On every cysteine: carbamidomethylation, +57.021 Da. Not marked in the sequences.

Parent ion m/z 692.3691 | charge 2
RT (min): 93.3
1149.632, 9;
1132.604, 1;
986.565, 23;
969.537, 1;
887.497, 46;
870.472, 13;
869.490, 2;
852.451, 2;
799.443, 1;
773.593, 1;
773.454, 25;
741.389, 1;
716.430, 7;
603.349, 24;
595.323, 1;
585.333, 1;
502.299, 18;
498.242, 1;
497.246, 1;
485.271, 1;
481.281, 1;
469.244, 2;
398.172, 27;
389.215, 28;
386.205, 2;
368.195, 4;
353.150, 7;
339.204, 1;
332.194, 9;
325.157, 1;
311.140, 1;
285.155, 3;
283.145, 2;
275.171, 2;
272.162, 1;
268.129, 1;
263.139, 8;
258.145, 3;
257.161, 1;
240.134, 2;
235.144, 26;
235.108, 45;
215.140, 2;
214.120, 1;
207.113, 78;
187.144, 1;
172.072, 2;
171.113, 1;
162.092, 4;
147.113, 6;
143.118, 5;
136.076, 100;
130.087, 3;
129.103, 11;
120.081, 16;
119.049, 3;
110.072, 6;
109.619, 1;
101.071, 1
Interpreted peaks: 147.113 [y(1)+ +K], 275.171 [y(2)+ +Q], 332.194 [y(3)+ +G], 389.215 [y(4)+ +G], 502.299 [y(5)+ +L], 603.349 [y(6)+ +T], 716.430 [y(7)+ +L], 773.454 [y(8)+ +G], 887.497 [y(9)+ +N], 986.565 [y(10)+ +V], 1149.632 [y(11)+ +Y], 235.108 [b(2)+ +SF], 398.172 [b(3)+ +Y], 497.246 [b(4)+ +V], 129.103 [y(1)-H2O+], 130.087 [y(1)-NH3+], 257.161 [y(2)-H2O+], 258.145 [y(2)-NH3+], 485.271 [y(5)-NH3+], 585.333 [y(6)-H2O+], 869.490 [y(9)-H2O+], 870.472 [y(9)-NH3+], 969.537 [y(10)-NH3+], 1132.604 [y(11)-NH3+], 207.113 [a(2)+], 469.244 [a(4)+], 143.118 [int GL-CO], 171.113 [int GL], 172.072 [int NG], 187.144 [int LT-CO], 214.120 [int VN], 215.140 [int LT], 235.144 [int YV-CO], 263.139 [int YV], 272.162 [int GLT], 283.145 [int FY-CO], 285.155 [int NGL], 311.140 [int FY], 386.205 [int NGLT], 101.071 [immonium Q], 120.081 [immonium F], 136.076 [immonium Y]
Top candidate: SFYVNGLTLGGQK 0.99
PTMs: none; Molecular formula: C63H98N16O19; Bonds covered: 11 of 12; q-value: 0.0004; Protein: Profilin-1 (PFN1, P07737); Location: 58-70; Specificity: one end was not made by the enzyme

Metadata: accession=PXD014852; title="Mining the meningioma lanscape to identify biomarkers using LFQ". This one is from Homo sapiens. Conditions of this sample: material: brain tumor tissue; clinical group: meningioma. The protease here was trypsin. These are HCD spectra acquired on Q Exactive.